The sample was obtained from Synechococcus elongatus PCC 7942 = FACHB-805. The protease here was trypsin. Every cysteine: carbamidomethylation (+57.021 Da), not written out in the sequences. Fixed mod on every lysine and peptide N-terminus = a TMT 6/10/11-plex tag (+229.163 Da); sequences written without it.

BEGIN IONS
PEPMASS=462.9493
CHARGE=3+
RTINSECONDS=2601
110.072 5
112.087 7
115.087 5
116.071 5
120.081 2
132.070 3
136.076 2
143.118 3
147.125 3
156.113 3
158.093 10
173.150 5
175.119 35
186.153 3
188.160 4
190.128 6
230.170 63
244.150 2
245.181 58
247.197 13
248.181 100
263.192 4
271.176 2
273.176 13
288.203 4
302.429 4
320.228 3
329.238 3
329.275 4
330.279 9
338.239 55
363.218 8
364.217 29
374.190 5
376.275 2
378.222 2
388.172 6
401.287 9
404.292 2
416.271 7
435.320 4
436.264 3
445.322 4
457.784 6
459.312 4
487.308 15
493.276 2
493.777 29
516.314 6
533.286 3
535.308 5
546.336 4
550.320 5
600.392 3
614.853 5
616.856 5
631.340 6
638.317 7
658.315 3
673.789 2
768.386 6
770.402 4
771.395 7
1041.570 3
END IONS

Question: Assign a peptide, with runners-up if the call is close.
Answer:
1) VSAIRDDLIR, probability 99%

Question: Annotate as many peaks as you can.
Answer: 112.087: immonium R-NH3, 158.093: y1-NH3, 175.119: y1, 230.170: cleaved tag, 271.176: y2-NH3, 288.203: y2, 329.238: b1, 401.287: y3, 416.271: b2, 436.264: b6^2, 459.312: a3, 487.308: b3, 493.777: b7^2, 516.314: y4, 550.320: b8^2, 600.392: b4, 631.340: y5, 1041.570: y9-NH3